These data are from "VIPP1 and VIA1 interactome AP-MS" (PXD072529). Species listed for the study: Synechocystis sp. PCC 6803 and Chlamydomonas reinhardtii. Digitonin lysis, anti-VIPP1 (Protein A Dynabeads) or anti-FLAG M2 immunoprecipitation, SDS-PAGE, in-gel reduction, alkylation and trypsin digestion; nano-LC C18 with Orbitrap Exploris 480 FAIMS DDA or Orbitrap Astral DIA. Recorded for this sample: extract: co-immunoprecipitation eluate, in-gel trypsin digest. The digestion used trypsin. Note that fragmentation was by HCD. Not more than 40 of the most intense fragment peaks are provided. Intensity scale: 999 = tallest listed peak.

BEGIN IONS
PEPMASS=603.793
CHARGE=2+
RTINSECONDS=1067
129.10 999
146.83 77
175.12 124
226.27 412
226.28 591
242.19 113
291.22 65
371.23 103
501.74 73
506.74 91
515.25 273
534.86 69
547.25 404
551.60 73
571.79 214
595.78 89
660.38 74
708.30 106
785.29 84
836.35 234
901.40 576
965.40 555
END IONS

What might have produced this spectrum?
IKEQQEM[Oxidation]ER
Conf.: 99%

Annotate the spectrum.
{"y7-CH4SO": 901.40, "y7": 965.40, "y8++": 547.25, "y8-CH4SO++": 515.25, "y6": 836.35, "parent-CH4SO++": 571.79, "y1": 175.12, "b2": 242.19, "y5": 708.30, "b3": 371.23}

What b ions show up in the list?
b2 and b3.

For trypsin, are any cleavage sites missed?
Missed after K2; count 1.

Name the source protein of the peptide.
Eukaryotic translation initiation factor 3 subunit A (CHLRE_13g564250v5, A0A2K3CZ51, Chlamydomonas reinhardtii), residues 679 to 687.